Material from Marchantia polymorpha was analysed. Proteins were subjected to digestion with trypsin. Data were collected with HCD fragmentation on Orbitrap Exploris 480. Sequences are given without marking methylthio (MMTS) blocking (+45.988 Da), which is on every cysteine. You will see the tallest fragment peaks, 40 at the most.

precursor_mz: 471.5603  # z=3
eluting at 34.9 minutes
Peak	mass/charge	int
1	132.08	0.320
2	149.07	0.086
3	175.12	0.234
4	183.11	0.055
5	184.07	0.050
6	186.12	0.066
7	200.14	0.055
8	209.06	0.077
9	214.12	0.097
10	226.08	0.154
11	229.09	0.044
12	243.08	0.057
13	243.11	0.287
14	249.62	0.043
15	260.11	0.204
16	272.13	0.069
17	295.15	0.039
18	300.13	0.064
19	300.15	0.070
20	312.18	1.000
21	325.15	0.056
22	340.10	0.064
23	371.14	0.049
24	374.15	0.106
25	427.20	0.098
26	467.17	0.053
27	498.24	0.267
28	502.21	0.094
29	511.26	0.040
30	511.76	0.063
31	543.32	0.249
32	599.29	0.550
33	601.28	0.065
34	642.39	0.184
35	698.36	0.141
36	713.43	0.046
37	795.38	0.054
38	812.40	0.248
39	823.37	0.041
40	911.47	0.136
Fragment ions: y1 +R 175.12, y2 +H 312.18, y3 +D 427.20, y4 +A 498.24, y4++ 249.62, y5 +T 599.29, y5++ 300.15, y6 +V 698.36, y7 +N 812.40, y8 +V 911.47, b2 +NQ 243.11, b3 +M 374.15, b4 +Q 502.21, b5 +V 601.28, y2-NH3 295.15, y7-NH3 795.38, y9-H2O++ 511.26, y9-NH3++ 511.76, b2-NH3 226.08, int(VN-CO) 186.12, int(VN) 214.12, int(QM) 260.11
Call: NQMQVNVTADHR
Confidence: 99%
PTMs: none
Matched intensity: 71%
Bonds covered: 10 of 11
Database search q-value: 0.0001
Observed mass: 1411.659 Da